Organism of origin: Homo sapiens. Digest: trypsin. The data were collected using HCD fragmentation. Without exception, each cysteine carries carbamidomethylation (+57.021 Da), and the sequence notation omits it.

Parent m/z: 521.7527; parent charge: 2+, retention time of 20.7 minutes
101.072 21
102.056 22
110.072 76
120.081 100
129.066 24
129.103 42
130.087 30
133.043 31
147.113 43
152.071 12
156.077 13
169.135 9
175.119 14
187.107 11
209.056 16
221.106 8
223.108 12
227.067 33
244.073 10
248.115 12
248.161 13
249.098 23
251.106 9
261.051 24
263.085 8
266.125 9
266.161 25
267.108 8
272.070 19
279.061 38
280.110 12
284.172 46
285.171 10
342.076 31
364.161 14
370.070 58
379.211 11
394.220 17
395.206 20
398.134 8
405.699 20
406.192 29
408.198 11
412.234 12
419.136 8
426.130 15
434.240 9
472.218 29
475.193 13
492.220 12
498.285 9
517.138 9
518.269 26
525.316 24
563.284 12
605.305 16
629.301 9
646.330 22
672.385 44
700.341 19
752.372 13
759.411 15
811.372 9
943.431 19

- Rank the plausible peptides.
  VDQHEWTK
Confidence: 0.99

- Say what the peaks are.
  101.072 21 imm(Q)
102.056 22 imm(E)
110.072 76 imm(H)
120.081 100 n/a
129.066 24 n/a
129.103 42 y1-H2O
130.087 30 y1-NH3
133.043 31 n/a
147.113 43 y1
152.071 12 n/a
156.077 13 n/a
169.135 9 n/a
175.119 14 n/a
187.107 11 a2
209.056 16 n/a
221.106 8 n/a
223.108 12 n/a
227.067 33 n/a
244.073 10 n/a
248.115 12 n/a
248.161 13 y2
249.098 23 n/a
251.106 9 n/a
261.051 24 n/a
263.085 8 n/a
266.125 9 n/a
266.161 25 n/a
267.108 8 n/a
272.070 19 n/a
279.061 38 n/a
280.110 12 n/a
284.172 46 n/a
285.171 10 n/a
342.076 31 n/a
364.161 14 n/a
370.070 58 n/a
379.211 11 n/a
394.220 17 n/a
395.206 20 n/a
398.134 8 n/a
405.699 20 y6-H2O^2+
406.192 29 y6-NH3^2+
408.198 11 n/a
412.234 12 n/a
419.136 8 n/a
426.130 15 n/a
434.240 9 y3
472.218 29 y7^2+
475.193 13 n/a
492.220 12 n/a
498.285 9 n/a
517.138 9 n/a
518.269 26 n/a
525.316 24 n/a
563.284 12 y4
605.305 16 n/a
629.301 9 n/a
646.330 22 n/a
672.385 44 n/a
700.341 19 y5
752.372 13 n/a
759.411 15 n/a
811.372 9 y6-NH3
943.431 19 y7

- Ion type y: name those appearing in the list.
  y1, y2, y3, y4, y5 and y7.

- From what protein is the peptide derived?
  Titin (TTN, Q8WZ42), residues 31001 to 31008.

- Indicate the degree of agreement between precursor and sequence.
  The deviation from the calculated m/z of 521.7513 is +2.8 ppm.

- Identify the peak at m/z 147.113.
  The signal at m/z 147.113 is annotated y1: the last residue (K), charge 1+.